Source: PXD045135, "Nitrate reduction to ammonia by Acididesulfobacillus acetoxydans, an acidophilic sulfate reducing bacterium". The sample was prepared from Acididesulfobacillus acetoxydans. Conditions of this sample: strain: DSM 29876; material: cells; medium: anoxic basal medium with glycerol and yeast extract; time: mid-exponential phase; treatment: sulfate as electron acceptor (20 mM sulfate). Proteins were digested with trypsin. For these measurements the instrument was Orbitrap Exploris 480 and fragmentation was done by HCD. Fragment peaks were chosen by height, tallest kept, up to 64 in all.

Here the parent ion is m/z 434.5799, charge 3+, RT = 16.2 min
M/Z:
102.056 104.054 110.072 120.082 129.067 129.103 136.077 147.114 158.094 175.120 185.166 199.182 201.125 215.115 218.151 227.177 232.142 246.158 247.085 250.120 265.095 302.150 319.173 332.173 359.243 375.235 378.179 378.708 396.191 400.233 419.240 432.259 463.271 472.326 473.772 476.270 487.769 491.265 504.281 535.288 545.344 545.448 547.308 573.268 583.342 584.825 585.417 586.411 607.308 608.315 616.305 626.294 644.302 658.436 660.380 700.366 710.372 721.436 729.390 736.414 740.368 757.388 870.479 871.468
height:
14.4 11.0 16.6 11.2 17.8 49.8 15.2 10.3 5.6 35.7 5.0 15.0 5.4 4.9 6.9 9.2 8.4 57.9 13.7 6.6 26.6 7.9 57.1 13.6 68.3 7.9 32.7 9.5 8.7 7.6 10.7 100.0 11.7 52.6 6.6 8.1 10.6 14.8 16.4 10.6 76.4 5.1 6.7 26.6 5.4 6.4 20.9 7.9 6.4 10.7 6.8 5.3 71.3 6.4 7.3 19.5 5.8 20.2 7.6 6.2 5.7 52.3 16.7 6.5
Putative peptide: KGNSGEALLLSGR, probability 0.99
Mods: none; Mass error: +6.1 ppm; Intensity explained: 42%; Cleavages seen: 7 of 12; Protein match: Coenzyme A disulfide reductase (DEACI_2816, A0A8S0Y3U5); Species: Acididesulfobacillus acetoxydans; Neutral mass: 1300.718 Da; Order taken from the database: K1-E6
Fragment annotation: [(175.12, "y1"), (232.14, "y2"), (319.17, "y3"), (432.26, "y4"), (545.34, "y5"), (658.44, "y6"), (573.27, "b6"), (644.30, "b7"), (757.39, "b8"), (870.48, "b9"), (158.09, "y1-NH3"), (215.12, "y2-NH3"), (302.15, "y3-NH3"), (626.29, "b7-H2O"), (740.37, "b8-NH3"), (616.31, "a7"), (729.39, "a8"), (102.06, "imm(E)")]